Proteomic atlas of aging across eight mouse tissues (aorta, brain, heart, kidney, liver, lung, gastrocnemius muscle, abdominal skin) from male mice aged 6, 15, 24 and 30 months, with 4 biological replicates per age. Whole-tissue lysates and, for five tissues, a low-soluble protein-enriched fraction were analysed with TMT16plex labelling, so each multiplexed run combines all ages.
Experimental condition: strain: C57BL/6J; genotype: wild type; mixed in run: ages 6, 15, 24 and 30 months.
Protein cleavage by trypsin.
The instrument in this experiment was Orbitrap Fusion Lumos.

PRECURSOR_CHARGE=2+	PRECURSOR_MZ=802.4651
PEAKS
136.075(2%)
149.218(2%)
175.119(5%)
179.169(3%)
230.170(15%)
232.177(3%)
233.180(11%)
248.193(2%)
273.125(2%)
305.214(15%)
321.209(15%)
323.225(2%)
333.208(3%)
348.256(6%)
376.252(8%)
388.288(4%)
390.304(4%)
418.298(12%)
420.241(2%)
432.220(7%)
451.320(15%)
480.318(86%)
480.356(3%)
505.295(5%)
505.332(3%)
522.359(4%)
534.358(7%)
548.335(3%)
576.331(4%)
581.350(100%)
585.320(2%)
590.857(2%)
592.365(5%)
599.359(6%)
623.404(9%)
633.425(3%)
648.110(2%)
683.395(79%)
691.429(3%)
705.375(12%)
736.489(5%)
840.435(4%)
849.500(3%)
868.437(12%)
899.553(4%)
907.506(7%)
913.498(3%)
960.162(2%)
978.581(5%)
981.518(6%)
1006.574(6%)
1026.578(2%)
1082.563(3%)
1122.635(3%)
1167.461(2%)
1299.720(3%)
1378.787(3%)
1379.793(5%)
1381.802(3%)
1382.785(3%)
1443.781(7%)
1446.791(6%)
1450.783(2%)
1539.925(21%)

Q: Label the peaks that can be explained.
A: 451.320 y1; 522.359 y2; 623.404 y3; 736.489 y4; 899.553 y5; 376.252 b1; 505.295 b2; 576.331 b3; 705.375 b4; 868.437 b5; 981.518 b6; 1082.563 b7; 505.332 y2-NH3; 348.256 a1; 548.335 a3; 136.075 imm. Y; 305.214 intact tag

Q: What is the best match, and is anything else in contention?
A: [TMTpro]-AEAEYITAK[TMTpro] - high, 99%